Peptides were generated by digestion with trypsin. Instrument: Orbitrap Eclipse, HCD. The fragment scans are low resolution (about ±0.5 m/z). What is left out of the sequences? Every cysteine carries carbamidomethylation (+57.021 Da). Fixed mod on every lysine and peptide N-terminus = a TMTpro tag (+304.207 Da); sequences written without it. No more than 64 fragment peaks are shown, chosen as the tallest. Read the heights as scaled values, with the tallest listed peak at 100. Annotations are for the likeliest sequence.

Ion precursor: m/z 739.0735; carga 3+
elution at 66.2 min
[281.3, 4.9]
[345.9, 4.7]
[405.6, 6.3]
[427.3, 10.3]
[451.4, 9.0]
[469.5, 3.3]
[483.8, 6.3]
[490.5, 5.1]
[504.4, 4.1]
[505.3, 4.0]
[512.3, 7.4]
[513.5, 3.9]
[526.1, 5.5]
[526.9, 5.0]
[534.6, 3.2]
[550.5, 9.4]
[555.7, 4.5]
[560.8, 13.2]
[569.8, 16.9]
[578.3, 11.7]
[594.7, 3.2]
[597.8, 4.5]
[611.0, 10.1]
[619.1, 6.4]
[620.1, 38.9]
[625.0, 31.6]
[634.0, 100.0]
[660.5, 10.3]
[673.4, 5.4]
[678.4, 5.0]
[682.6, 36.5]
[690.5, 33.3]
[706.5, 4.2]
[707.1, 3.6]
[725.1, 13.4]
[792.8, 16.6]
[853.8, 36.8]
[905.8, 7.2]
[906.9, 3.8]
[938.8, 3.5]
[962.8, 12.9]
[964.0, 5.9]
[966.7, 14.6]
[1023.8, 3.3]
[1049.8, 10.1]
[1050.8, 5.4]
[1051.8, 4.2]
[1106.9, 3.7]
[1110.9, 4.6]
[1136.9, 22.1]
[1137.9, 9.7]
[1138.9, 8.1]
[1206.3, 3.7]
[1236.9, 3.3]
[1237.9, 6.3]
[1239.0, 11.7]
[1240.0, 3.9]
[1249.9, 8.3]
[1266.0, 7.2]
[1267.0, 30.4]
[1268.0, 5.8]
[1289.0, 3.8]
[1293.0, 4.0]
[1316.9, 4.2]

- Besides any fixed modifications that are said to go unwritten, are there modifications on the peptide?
  No, nothing to report.

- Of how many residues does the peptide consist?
  Peptide length = 18 residues.

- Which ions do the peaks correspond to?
  534.6 is y4, 792.8 is y7 +NGS, 905.8 is y8 +I, 962.8 is y9 +G, 1049.8 is y10 +S, 1136.9 is y11 +S, 1249.9 is y12 +L, 490.5 is b2 +NA, 690.5 is b4 +AE, 853.8 is b5 +Y, 966.7 is b6 +L, 660.5 is y6-H2O, 1293.0 is b10-H2O, 938.8 is a6, 906.9 is y8 M+1, 964.0 is y9 M+1, 1050.8 is y10 M+1, 1137.9 is y11 M+1

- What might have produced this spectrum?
  NAAEYLLSSGINGSFLVR - confident

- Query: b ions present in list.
  b2, b4, b5 and b6.